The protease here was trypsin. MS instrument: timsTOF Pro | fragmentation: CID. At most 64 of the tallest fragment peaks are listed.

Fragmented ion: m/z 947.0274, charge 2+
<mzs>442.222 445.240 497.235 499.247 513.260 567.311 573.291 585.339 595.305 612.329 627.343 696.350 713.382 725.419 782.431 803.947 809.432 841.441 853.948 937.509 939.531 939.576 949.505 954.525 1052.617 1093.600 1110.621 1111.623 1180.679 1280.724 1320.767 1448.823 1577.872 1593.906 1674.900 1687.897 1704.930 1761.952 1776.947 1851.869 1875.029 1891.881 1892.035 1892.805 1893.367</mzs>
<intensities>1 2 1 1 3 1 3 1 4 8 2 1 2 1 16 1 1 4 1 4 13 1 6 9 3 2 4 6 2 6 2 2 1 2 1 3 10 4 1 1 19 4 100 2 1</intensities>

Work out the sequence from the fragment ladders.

Precursor: m/z 947.0274; charge: 2+; neutral mass: 1892.040 Da.

For the y series, read from the C-terminus and start from water plus a proton (19.018):
y(n) 445.240: +426.222 = an unread stretch
y(n) 573.291: +128.051 = Q
y(n) 939.531: +366.240 = an unread stretch
y(n) 1052.617: +113.086 = L/I
y(n) 1180.679: +128.062 = Q
End of the y ladder to MH+: 712.37 = an unread stretch

The b ladder begins at 1.007 (a proton) and is read from the N-terminus:
b(n) 442.222: +441.215 = an unread stretch
b(n) 513.260: +71.038 = A
b(n) 612.329: +99.069 = V
b(n) 713.382: +101.053 = T
b(n) 841.441: +128.059 = Q
b(n) 954.525: +113.084 = L/I
b(n) 1110.621: +156.096 = R
b(n) 1320.767: +210.146 = tentatively L/I + P, order unknown
b(n) 1448.823: +128.056 = Q
b(n) 1704.930: +256.107 = perhaps Q + Q
b(n) 1761.952: +57.022 = G
Final b -> MH+ less water: 113.08 = L/I

Sequence with mass gaps: [441.215]AVTQLR[210.146]Q[256.107]GL. Each L may be isoleucine.

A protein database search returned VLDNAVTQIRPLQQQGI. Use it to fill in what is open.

VLDN weighs 441.222, for the gap of 441.215.
PL weighs 210.137, for the gap of 210.146.
QQ weighs 256.117, for the gap of 256.107.
The whole peptide comes to 1892.048 Da, against 1892.040 measured.

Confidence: confident
What each peak is: 445.24 = y4, 573.29 = y5, 939.53 = y8, 1052.62 = y9, 1180.68 = y10, 442.22 = b4, 513.26 = b5, 612.33 = b6, 713.38 = b7, 841.44 = b8, 954.53 = b9, 1110.62 = b10, 1320.77 = b12, 1448.82 = b13, 1704.93 = b15, 1761.95 = b16, 1776.95 = y16-NH3, 595.31 = b6-NH3, 696.35 = b7-NH3, 937.51 = b9-NH3, 1093.60 = b10-NH3, 1687.90 = b15-NH3, 1111.62 = b10+i